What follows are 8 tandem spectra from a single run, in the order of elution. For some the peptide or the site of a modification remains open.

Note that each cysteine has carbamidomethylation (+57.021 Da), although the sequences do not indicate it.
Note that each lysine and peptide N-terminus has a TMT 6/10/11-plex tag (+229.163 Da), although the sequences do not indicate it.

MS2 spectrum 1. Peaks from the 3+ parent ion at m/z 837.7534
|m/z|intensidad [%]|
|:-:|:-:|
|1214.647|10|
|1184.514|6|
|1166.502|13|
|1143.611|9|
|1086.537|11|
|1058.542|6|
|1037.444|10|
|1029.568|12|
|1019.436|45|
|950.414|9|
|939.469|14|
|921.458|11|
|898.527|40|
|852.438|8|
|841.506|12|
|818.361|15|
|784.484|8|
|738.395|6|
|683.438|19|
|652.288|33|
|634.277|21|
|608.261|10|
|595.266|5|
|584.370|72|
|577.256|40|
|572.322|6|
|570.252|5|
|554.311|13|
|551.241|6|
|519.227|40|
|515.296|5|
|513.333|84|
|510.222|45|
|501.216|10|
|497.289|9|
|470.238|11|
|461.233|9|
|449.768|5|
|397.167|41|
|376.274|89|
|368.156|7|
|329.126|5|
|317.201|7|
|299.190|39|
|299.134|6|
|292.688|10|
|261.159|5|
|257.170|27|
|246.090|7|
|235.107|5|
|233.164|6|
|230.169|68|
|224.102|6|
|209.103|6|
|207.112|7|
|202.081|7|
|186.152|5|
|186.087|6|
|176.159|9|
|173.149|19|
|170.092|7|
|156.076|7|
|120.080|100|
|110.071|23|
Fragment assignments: 376.274: y1 +K | 513.333: y2 +H | 257.170: y2++ | 584.370: y3 +A | 292.688: y3++ | 683.438: y4 +V | 784.484: y5 +T | 841.506: y6 +G | 898.527: y7 +G | 449.768: y7++ | 1029.568: y8 +M | 1143.611: y9 +N | 1214.647: y10 +A | 397.167: b1 +S[+79.9663] | 595.266: b3 +PT | 652.288: b4 +G | 950.414: b7 +PSN | 1037.444: b8 +S | 1184.514: b9 +F | 497.289: b3-H3PO4 | 577.256: b3-H2O | 554.311: b4-H3PO4 | 634.277: b4-H2O | 738.395: b6-H3PO4 | 818.361: b6-H2O | 852.438: b7-H3PO4 | 939.469: b8-H3PO4 | 1019.436: b8-H2O | 1086.537: b9-H3PO4 | 1166.502: b9-H2O | 186.087: internal-AN | 202.081: internal-SN | 207.112: internal-SF-CO | 209.103: internal-AH | 233.164: internal-FL-CO | 235.107: internal-SF | 246.090: internal-NM | 261.159: internal-FL | 299.134: internal-PSN | 110.071: imm. H | 120.080: imm. F | 230.169: tag ion
Rank 1: S[+79.9663]PTGPSNSFLANMGGTVAHK
Assignment confidence: 0.99
Chemical formula: C100[13C]8H174N27[15N]2O35PS
Theoretical neutral mass: 2510.2395 Da
Matched intensity: 77%
Protein match: Splicing factor 45 (RBM17, Q96I25)

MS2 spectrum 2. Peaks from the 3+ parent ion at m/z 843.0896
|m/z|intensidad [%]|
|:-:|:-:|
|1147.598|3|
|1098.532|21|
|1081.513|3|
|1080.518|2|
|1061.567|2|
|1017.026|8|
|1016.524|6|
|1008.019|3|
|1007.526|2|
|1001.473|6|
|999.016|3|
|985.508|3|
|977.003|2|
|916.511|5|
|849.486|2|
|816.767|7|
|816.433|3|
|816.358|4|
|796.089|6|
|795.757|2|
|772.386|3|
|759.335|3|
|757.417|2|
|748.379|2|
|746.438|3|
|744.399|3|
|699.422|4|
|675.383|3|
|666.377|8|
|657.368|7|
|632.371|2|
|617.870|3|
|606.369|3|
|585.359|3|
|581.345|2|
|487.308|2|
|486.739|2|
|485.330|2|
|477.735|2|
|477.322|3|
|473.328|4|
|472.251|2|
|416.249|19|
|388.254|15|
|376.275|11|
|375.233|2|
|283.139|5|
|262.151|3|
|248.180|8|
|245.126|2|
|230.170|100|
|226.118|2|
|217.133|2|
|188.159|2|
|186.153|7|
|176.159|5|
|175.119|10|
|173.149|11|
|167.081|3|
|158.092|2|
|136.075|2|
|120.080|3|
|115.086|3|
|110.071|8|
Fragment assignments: 175.119: y1 +R | 262.151: y2 +S | 375.233: y3 +L | 657.368: y6 +PAN | 744.399: y7 +S | 1001.473: y9 +PC | 1098.532: y10 +P | 416.249: b1 +W | 581.345: b6++ | 158.092: y1-NH3 | 245.126: y2-NH3 | 472.251: y4-NH3 | 1080.518: y10-H2O | 1081.513: y10-NH3 | 1007.526: y17-H3PO4++ | 666.377: b8-H3PO4++ | 388.254: a1 | 632.371: a3 | 283.139: internal-PAN | 746.438: internal-PFSGK | 120.080: imm. F | 230.170: tag ion | 1008.019: y17-H3PO4++ isotope
Rank 1: WPFSGKTS[+79.9663]PPCSPANLSR
Assignment confidence: 0.95
Chemical formula: C104[13C]8H174N27[15N]2O33PS
Theoretical neutral mass: 2526.2496 Da
Matched intensity: 58%
Protein match: Choline-phosphate cytidylyltransferase A (PCYT1A, P49585)

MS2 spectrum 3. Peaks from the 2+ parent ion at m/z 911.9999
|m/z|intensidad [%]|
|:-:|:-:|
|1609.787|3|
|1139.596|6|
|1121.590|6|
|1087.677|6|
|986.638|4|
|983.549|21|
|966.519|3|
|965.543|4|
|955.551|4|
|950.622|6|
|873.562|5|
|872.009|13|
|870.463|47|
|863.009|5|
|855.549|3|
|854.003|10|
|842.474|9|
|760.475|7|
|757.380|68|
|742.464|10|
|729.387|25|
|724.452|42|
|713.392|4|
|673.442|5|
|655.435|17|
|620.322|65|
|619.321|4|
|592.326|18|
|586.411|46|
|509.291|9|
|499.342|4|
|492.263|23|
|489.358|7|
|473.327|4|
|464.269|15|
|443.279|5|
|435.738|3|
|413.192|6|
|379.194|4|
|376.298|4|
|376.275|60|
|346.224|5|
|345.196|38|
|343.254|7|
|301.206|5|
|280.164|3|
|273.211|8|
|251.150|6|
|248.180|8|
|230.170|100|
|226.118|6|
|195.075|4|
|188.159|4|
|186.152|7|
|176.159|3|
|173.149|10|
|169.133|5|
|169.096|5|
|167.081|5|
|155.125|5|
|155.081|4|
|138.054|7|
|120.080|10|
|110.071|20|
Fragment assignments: 376.275: y1 +K | 489.358: y2 +L | 586.411: y3 +P | 673.442: y4 +S | 345.196: b1 +D | 492.263: b2 +F | 620.322: b3 +Q | 757.380: b4 +H | 870.463: b5 +L | 435.738: b5++ | 983.549: b6 +I | 655.435: y4-H2O | 742.464: y5-H3PO4 | 855.549: y6-H3PO4 | 965.543: b6-H2O | 966.519: b6-NH3 | 1139.596: b8-H3PO4 | 464.269: a2 | 592.326: a3 | 729.387: a4 | 842.474: a5 | 955.551: a6 | 863.009: precursor-H3PO4++ | 251.150: internal-HL | 413.192: internal-FQH | 110.071: imm. H | 120.080: imm. F | 230.170: tag ion
Rank 1: DFQHLIS[+79.9663]SPLK
Assignment confidence: 0.75
Competing matches: DFQHLISS[+79.9663]PLK (prob. 0.25)
The doubt is over which residue is modified.
Protein match: Transcription termination factor 1 (TTF1, Q15361)

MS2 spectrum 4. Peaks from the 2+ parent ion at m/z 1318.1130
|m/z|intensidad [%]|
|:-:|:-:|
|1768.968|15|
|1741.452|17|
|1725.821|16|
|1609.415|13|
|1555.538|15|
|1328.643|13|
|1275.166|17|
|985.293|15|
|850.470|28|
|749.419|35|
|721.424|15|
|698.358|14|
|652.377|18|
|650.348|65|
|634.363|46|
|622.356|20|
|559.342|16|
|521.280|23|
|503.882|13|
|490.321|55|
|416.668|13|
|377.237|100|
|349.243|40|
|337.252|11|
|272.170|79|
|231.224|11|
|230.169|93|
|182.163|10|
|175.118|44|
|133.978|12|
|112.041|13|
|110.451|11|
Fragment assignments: 175.118: y1 +R | 272.170: y2 +P | 377.237: b1 +F | 490.321: b2 +I | 650.348: b3 +C | 749.419: b4 +V | 850.470: b5 +T | 698.358: y6-H3PO4 | 349.243: a1 | 622.356: a3 | 721.424: a4 | 230.169: tag ion
Rank 1: FICVTPTTCSNTIDLPM[+15.9949]S[+79.9663]PR
Assignment confidence: 0.90
Chemical formula: C106[13C]4H181N27[15N]O38PS3
Theoretical neutral mass: 2634.2096 Da
Matched intensity: 65%
Protein match: Signal transducer and activator of transcription 3 (STAT3, P40763)

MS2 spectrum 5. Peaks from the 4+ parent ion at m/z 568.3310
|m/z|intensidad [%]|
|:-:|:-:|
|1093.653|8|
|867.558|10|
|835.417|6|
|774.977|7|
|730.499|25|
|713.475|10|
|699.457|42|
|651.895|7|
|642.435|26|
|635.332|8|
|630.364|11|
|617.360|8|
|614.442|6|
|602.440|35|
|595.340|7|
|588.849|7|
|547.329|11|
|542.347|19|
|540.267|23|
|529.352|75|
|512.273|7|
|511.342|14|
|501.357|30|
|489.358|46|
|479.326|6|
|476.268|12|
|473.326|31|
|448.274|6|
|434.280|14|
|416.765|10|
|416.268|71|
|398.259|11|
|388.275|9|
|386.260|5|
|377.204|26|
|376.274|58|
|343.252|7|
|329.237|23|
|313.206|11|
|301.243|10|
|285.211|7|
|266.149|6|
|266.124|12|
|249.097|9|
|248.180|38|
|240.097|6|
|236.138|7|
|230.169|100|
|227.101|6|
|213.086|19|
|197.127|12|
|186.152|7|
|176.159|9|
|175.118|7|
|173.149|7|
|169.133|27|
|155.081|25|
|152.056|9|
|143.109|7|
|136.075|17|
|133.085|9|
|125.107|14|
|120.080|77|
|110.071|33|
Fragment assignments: 376.274: y1 +K | 489.358: y2 +L | 602.440: y3 +L | 730.499: y4 +Q | 867.558: y5 +H | 434.280: y5++ | 1093.653: y7 +PE | 547.329: y7++ | 329.237: b1 +V | 416.268: b2 +S | 529.352: b3 +L | 642.435: b4 +L | 699.457: b5 +G | 713.475: y4-NH3 | 588.849: y8-H3PO4++ | 398.259: b2-H2O | 511.342: b3-H2O | 301.243: a1 | 388.275: a2 | 501.357: a3 | 614.442: a4 | 155.081: internal-GP | 169.133: internal-PV-CO | 197.127: internal-PV | 227.101: internal-PE | 266.124: internal-HQ | 110.071: imm. H | 230.169: tag ion
Rank 1: VSLLGPVTT[+79.9663]PEHQLLK
Assignment confidence: 0.95
Competing matches: VSLLGPVT[+79.9663]TPEHQLLK (prob. 0.05)
The doubt is over which residue is modified.
Chemical formula: C95[13C]8H175N22[15N]2O30P
Theoretical neutral mass: 2269.2853 Da
Matched intensity: 61%
Protein match: Rac GTPase-activating protein 1 (RACGAP1, Q9H0H5)

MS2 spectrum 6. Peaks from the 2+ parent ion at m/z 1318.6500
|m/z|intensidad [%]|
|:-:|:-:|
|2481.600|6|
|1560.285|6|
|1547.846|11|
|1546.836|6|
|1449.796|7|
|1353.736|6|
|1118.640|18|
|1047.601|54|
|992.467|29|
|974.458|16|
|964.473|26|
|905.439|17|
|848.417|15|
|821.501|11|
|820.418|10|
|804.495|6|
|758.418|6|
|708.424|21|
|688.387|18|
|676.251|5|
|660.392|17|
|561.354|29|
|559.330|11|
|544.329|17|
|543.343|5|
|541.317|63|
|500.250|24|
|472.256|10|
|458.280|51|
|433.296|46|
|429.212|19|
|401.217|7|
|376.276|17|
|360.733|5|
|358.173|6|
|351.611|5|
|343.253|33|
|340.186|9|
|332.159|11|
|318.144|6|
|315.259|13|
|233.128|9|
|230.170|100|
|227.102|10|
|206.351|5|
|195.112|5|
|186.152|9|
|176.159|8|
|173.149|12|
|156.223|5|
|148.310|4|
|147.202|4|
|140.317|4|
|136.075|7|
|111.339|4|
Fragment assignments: 376.276: y1 +K | 433.296: y2 +G | 561.354: y3 +Q | 708.424: y4 +F | 821.501: y5 +L | 1047.601: y7 +PE | 1118.640: y8 +A | 1449.796: y11 +PYA | 1546.836: y12 +P | 343.253: b1 +L | 458.280: b2 +D | 543.343: y3-H2O | 544.329: y3-NH3 | 541.317: b3-H3PO4 | 688.387: b4-H3PO4 | 848.417: b5-H3PO4 | 905.439: b6-H3PO4 | 992.467: b7-H3PO4 | 315.259: a1 | 195.112: internal-PP | 227.102: internal-PE | 332.159: internal-PYA | 340.186: internal-PEL | 358.173: internal-PPY | 429.212: internal-PPYA | 500.250: internal-PPYAA | 136.075: imm. Y | 230.170: tag ion | 1547.846: y12 isotope
Rank 1: LDT[+79.9663]FCGSPPYAAPELFQGK
Assignment confidence: 0.98
Chemical formula: C112[13C]8H181N24[15N]2O36PS
Theoretical neutral mass: 2635.2799 Da
Matched intensity: 76%

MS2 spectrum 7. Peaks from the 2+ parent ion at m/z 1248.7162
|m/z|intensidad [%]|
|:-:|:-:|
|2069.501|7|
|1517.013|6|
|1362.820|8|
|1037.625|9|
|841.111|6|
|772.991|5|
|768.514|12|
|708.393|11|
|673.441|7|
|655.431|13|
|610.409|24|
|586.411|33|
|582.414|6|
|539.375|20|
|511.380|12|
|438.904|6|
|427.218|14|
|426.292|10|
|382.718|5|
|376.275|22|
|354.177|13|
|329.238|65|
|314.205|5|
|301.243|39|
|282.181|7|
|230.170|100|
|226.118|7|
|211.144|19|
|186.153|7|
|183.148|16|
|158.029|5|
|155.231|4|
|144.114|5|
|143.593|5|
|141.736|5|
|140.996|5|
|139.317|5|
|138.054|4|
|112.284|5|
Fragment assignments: 376.275: y1 +K | 586.411: y3 +PL | 329.238: b1 +V | 426.292: b2 +P | 539.375: b3 +L | 610.409: b4 +A | 655.431: y4-H3PO4 | 768.514: y5-H3PO4 | 1362.820: y10-H3PO4 | 301.243: a1 | 511.380: a3 | 582.414: a4 | 183.148: internal-PL-CO | 211.144: internal-PL | 226.118: internal-PQ | 282.181: internal-PLA | 354.177: internal-PQQ | 427.218: internal-PITD | 230.170: tag ion
Rank 1: VPLAPITDPQQLQLS[+79.9663]PLK
Assignment confidence: 0.95
Chemical formula: C106[13C]8H193N24[15N]2O33P
Theoretical neutral mass: 2495.4170 Da
Matched intensity: 79%
Protein match: Ribonucleoside-diphosphate reductase subunit M2 (RRM2, P31350)

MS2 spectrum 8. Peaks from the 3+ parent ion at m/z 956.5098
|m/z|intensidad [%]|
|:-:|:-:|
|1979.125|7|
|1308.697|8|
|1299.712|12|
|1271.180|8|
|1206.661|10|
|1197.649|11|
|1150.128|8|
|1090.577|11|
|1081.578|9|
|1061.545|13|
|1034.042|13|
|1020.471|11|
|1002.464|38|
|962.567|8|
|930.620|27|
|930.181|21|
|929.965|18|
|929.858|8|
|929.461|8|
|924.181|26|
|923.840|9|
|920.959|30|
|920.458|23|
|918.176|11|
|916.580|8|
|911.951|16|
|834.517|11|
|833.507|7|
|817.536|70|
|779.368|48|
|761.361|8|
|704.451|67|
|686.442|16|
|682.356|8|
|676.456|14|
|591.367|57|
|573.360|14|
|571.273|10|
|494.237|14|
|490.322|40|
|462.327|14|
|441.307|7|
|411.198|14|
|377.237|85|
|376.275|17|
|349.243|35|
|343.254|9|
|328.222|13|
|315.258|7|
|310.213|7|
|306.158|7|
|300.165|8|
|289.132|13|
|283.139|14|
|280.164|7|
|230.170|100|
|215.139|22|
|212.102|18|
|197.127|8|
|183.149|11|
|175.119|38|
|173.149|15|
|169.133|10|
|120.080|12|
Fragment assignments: 175.119: y1 +R | 306.158: y2 +M | 494.237: y4 +ST | 779.368: y7 +PST | 377.237: b1 +F | 490.322: b2 +I | 591.367: b3 +T | 704.451: b4 +L | 817.536: b5 +L | 930.620: b6 +L | 289.132: y2-NH3 | 761.361: y7-H2O | 1002.464: y10-H3PO4 | 920.458: y19-H3PO4++ | 573.360: b3-H2O | 686.442: b4-H2O | 349.243: a1 | 462.327: a2 | 676.456: a4 | 923.840: precursor-H3PO4+++ | 197.127: internal-IT-H2O | 212.102: internal-PGG | 215.139: internal-IT | 283.139: internal-PGGA | 310.213: internal-ITL-H2O | 328.222: internal-ITL | 411.198: internal-PGGAQ | 441.307: internal-ITLL | 120.080: imm. F | 230.170: tag ion | 920.959: y19-H3PO4++ isotope | 924.181: precursor-H3PO4+++ isotope
Rank 1: FITLLLPGGAQTAVRPGS[+79.9663]PSTSTMR
Assignment confidence: 0.85
Chemical formula: C120[13C]4H209N33[15N]O39PS
Theoretical neutral mass: 2866.4979 Da
Matched intensity: 73%
Protein match: Transformation/transcription domain-associated protein (TRRAP, Q9Y4A5)

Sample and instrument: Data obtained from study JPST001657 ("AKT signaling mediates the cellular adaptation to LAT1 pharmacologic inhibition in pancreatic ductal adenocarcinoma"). Species sampled: Homo sapiens. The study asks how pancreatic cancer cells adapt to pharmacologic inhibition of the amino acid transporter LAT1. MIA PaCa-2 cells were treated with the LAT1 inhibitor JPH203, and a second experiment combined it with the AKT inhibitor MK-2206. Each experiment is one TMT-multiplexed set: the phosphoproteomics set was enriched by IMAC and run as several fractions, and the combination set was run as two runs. Protease for the digest: trypsin. Acquisition was done on Q Exactive.